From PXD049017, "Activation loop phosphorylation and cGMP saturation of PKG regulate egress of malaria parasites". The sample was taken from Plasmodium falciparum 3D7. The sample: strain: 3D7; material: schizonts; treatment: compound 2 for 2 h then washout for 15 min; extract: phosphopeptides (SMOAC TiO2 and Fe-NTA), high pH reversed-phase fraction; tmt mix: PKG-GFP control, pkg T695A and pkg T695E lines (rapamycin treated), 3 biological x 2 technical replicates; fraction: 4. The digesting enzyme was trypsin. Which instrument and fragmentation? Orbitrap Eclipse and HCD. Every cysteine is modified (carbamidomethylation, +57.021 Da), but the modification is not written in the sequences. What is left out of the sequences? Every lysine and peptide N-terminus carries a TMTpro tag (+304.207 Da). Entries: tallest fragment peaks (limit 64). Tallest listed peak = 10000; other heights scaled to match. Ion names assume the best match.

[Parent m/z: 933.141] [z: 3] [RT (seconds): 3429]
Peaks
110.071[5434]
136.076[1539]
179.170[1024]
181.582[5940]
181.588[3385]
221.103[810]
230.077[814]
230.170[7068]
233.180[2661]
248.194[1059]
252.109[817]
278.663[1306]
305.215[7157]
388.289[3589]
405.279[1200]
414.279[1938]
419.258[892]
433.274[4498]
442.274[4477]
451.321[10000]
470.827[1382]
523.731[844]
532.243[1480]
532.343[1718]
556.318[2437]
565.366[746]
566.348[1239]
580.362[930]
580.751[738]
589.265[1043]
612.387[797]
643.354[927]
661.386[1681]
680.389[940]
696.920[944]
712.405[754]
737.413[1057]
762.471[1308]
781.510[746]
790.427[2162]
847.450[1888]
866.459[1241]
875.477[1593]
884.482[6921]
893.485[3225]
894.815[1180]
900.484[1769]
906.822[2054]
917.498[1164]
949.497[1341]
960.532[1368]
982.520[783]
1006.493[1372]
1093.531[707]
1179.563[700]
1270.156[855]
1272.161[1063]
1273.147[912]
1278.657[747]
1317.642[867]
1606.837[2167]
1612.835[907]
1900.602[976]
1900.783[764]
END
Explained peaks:
y1 +K 451.32
y2 +D 566.35
y3 +N 680.39
y4 +G 737.41
y5 +E 866.46
b1 +Q 433.27
b2 +V 532.34
b3 +E 661.39
b4 +E 790.43
b5 +G 847.45
b6 +I 960.53
b7^2 +K 696.92
y6-98 949.50
b11-98^2 917.50
a1 405.28
p-98^3 900.48
cleaved tag 305.22
Putative IDs:
1. QVEEGIKENDT[Phospho]EGNDK - secure, 99%
Mods: phosphorylation on T11
Molecular formula: C96[13C]21H193N24[15N]6O45P
Monoisotopic mass: 2796.4000 Da
Backbone bonds with an ion: 12 of 15
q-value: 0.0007
Species: Plasmodium falciparum
Residues whose order the peaks leave open: E8-T11